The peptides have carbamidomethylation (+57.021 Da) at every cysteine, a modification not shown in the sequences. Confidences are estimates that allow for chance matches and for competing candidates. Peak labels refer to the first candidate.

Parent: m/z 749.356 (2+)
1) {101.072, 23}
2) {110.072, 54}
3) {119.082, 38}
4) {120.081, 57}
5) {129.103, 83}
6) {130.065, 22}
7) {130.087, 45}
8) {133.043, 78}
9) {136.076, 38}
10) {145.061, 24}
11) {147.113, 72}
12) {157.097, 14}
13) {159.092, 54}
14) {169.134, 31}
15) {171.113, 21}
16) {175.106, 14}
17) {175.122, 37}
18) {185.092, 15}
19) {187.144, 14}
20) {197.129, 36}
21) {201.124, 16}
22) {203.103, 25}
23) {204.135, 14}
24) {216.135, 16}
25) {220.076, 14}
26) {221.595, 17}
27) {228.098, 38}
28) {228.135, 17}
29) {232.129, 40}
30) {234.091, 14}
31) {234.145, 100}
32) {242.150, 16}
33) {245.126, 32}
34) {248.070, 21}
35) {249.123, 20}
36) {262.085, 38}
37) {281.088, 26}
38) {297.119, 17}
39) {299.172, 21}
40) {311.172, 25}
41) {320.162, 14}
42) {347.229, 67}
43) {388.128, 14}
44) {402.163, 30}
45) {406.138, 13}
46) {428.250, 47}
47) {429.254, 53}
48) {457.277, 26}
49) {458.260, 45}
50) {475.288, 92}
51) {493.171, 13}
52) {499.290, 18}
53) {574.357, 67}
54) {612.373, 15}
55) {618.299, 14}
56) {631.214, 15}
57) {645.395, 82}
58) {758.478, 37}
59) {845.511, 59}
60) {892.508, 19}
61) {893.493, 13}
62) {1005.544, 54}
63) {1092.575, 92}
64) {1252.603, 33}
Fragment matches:
- y2, 234.145
- y4, 475.288
- y10, 1092.575
- y1-H2O, 129.103
- y6, 645.395
- immonium C(cam), 133.043
- y1, 147.113
- y5, 574.357
- y3, 347.229
- y8, 845.511
- y9, 1005.544
- internal-VQLS, 428.250
- y4-NH3, 458.260
- y1-NH3, 130.087
- b2-H2O, 228.098
- internal-TC, 262.085
- y7, 758.478
- y11, 1252.603
- y4-H2O, 457.277
- b1, 145.061
- immonium Q, 101.072
- internal-CS, 248.070
- internal-AVQ, 299.172
- internal-AV, 171.113
- internal-VQ, 228.135
- internal-SL, 201.124
- y2-H2O, 216.135
- internal-QL, 242.150
- b3-H2O, 388.128
- internal-CS-CO, 220.076
- internal-TC-CO, 234.091
- b4, 493.171
- b3, 406.138
Putative peptide: (+43.01)-TTCSCSLAVQLSK, probability 99%
Modified residues: carbamylation on the N-terminus
Molecular formula: C59H104N18O23S2
Calculated mass: 1496.6963 Da
Share of listed intensity explained: 63%
Protein match: ATPase GET3 (GET3, O43681)

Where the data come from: Sample: Homo sapiens. The sample: material: liver tissue; method: LC-MS/MS, Q Exactive HF. Proteins were proteolysed with trypsin. Note that fragmentation was by HCD.